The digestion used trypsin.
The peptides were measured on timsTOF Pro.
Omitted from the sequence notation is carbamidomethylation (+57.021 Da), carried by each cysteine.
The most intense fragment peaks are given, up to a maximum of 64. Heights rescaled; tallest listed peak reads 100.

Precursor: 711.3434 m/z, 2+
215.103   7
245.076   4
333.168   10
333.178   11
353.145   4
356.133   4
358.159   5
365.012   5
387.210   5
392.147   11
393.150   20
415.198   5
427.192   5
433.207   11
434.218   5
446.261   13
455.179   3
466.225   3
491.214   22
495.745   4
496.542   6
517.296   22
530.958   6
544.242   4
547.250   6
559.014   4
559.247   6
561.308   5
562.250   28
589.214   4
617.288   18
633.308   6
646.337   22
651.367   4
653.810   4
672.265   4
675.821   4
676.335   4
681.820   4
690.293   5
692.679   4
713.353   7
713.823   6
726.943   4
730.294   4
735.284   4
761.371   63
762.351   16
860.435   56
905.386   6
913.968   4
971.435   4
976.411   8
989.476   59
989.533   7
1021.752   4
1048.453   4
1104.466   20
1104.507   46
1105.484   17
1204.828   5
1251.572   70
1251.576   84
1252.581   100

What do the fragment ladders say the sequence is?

Precursor: m/z 711.3434; charge: 2+; neutral mass: 1420.672 Da.

y ladder as read from the C-terminus, with water plus a proton (19.018) as the base:
y 333.178: +314.160 = a gap consistent with K + W
y 446.261: +113.083 = L/I
y 517.296: +71.035 = A
y 646.337: +129.041 = E
y 761.371: +115.034 = D
y 860.435: +99.064 = V
y 989.476: +129.041 = E
y 1104.507: +115.031 = D
y 1251.572: +147.065 = F
Step from the final y ion to the whole peptide (MH+): 170.11 = a gap consistent with A + V, or G + L/I

b ladder, read from the N-terminal end, beginning with a proton (1.007):
b 433.207: +432.200 = residues not identified by this step
b 562.250: +129.043 = E
b 905.386: +343.136 = residues not identified by this step

Putting the steps together: [170.11]FDEVDEAL[314.160]. This is not a full sequence. L is written for L/I.

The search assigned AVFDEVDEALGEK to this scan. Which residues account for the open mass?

Gap 170.11 -> AV (170.106)
Gap 314.160 -> GEK (314.159)
Peptide mass: 1420.672 Da (calculated).

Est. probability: 0.99
Explained peaks: {"215.103": "VD internal", "245.076": "DE internal", "333.178": "y3", "392.147": "FDE internal", "415.198": "b4-18", "433.207": "b4", "446.261": "y4", "491.214": "VFDE internal", "517.296": "y5", "544.242": "b5-18", "562.250": "b5", "617.288": "y11-18^2+", "646.337": "y6", "675.821": "y12^2+", "761.371": "y7", "860.435": "y8", "905.386": "b8", "989.476": "y9", "1104.507": "y10", "1251.572": "y11", "1252.581": "y11 isotope"}